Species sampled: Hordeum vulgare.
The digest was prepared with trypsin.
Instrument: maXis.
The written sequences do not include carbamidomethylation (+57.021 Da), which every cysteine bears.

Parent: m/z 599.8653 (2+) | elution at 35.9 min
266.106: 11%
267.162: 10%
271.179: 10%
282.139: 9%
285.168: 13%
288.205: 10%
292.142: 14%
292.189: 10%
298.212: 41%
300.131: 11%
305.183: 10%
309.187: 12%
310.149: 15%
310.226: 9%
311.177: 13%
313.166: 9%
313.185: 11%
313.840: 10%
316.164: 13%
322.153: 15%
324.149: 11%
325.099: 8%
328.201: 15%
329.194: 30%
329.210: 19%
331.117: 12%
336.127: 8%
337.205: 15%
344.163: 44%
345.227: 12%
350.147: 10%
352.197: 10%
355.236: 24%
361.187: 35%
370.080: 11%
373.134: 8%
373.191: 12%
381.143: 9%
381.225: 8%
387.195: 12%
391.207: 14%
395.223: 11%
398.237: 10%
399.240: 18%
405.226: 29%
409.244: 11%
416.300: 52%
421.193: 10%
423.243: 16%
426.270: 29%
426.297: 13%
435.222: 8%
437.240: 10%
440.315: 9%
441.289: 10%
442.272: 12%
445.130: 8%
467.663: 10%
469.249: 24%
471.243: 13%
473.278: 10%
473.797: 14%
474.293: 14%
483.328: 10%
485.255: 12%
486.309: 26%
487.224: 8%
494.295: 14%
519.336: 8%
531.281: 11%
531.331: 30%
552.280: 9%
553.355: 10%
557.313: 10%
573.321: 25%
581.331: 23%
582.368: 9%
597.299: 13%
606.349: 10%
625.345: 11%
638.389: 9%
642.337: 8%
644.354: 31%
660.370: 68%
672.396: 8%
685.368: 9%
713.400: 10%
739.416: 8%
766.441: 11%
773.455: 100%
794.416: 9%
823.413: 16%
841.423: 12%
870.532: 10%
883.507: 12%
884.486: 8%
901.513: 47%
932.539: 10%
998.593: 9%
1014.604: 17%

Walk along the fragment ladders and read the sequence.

For the precursor at m/z 599.8653 in charge state 2+, the neutral mass is 1197.716 Da.

From the C-terminus, the y series, with water plus one proton (19.018) as its origin:
y2 288.205: +269.187 = a gap that may be L/I + R (this step gives no order)
y3 416.300: +128.095 = K
y4 531.331: +115.031 = D
y5 660.370: +129.039 = E
y6 773.455: +113.085 = L/I
y7 901.513: +128.058 = Q
y8 1014.604: +113.091 = L/I
MH+ minus the last y ion: 184.12 = a gap that may be A + L/I (this step gives no order)

b series, N-terminal residue first, counted from a proton (1.007):
b(n) 298.212: +297.205 = an unassigned stretch
b(n) 426.270: +128.058 = Q

That gives [184.12 Da]LQLEDK[269.187 Da]; these steps do not settle the rest. Read L as L or I.

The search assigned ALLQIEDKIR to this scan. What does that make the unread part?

AL weighs 184.121, for the gap of 184.12.
IR weighs 269.185, for the gap of 269.187.
Total: 1197.708 Da calculated, 1197.716 Da from the precursor.

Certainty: 0.99
Interpreted peaks: 271.18 is y2-NH3; 288.21 is y2; 298.21 is b3; 355.24 is internal LLQ; 409.24 is b4-NH3; 416.30 is y3; 426.27 is b4; 531.33 is y4; 660.37 is y5; 773.46 is y6; 883.51 is y7-H2O; 884.49 is y7-NH3; 901.51 is y7; 1014.60 is y8